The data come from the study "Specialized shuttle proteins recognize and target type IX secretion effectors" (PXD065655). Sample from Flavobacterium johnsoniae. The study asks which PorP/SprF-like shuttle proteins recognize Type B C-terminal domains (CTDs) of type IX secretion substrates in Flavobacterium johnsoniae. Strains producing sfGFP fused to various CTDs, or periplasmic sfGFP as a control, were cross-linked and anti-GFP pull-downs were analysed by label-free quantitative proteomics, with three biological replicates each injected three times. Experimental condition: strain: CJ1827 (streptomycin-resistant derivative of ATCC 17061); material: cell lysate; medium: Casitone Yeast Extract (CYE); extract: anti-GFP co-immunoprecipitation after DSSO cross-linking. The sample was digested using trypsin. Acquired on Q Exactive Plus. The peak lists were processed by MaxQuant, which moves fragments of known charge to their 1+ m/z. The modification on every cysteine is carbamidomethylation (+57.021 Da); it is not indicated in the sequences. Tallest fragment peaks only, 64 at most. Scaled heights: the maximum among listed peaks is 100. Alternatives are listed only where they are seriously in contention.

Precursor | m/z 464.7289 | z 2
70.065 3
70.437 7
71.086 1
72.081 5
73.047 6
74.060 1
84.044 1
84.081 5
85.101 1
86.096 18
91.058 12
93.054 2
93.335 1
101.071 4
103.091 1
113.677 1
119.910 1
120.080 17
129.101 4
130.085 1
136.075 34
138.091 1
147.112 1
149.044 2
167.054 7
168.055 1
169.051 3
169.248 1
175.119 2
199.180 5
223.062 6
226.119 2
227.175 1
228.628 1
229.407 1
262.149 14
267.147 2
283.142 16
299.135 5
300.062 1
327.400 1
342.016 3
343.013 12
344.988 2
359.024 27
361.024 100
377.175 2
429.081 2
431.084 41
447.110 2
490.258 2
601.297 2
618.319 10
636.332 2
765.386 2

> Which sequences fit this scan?
YFQLDSR
Confidence: 0.99
Alternative assignments: nothing close

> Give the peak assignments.
mz,ion
175.119,y1
262.149,y2
377.175,y3
490.258,y4
618.319,y5
765.386,y6
601.297,y5-NH3
283.142,a2
84.044,Q-NH3 immonium
86.096,L/I immonium
101.071,Q immonium
120.080,F immonium
136.075,Y immonium